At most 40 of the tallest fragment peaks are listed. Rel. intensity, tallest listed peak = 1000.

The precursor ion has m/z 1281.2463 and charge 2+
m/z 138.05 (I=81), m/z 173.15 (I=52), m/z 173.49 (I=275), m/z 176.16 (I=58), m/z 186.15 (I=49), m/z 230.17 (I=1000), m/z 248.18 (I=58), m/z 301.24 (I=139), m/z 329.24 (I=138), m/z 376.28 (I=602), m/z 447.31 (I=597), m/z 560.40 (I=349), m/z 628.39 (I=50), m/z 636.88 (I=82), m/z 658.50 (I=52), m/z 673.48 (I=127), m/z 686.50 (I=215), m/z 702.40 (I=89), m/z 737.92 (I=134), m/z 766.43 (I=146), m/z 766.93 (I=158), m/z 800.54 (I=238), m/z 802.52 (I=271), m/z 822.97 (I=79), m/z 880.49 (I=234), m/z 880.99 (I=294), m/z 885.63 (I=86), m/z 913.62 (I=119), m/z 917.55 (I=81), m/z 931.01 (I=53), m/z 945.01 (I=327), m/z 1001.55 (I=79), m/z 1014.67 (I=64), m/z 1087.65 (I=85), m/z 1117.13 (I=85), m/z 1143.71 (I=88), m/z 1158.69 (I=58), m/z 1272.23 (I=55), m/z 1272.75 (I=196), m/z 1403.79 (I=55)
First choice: [TMT6plex]-VK[TMT6plex]NLTEEMAGLDEIIAK[TMT6plex] - 99%
Formula: C105[13C]12H200N23[15N]3O34S; Precursor error: +1.0 ppm; Bond coverage: 16 of 16; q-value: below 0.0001
Marked peaks: 230.17 (intact tag) | 301.24 (a1) | 329.24 (b1) | 376.28 (y1) | 447.31 (y2) | 560.40 (y3) | 658.50 (a2) | 673.48 (y4) | 686.50 (b2) | 702.40 (b8²⁺) | 737.92 (b9²⁺) | 766.43 (b10²⁺) | 766.93 (b10²⁺ isotope) | 800.54 (b3) | 802.52 (y5) | 822.97 (b11²⁺) | 880.49 (b12²⁺) | 880.99 (b12²⁺ isotope) | 885.63 (a4) | 913.62 (b4) | 917.55 (y6) | 945.01 (b13²⁺) | 1001.55 (b14²⁺) | 1014.67 (b5) | 1087.65 (y8) | 1117.13 (y16²⁺) | 1143.71 (b6) | 1158.69 (y9) | 1272.23 (precursor-H2O²⁺) | 1272.75 (b7) | 1403.79 (b8)

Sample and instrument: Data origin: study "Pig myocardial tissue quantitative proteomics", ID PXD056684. organism=Sus scrofa domesticus. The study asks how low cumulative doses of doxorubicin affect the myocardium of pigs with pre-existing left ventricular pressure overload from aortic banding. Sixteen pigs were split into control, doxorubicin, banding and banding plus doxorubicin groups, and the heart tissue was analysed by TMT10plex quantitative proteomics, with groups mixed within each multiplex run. Sample details: strain: Large White; material: myocardial tissue. Enzymatic digestion was performed using trypsin. Tandem mass spectra were obtained on Orbitrap Fusion by means of HCD fragmentation.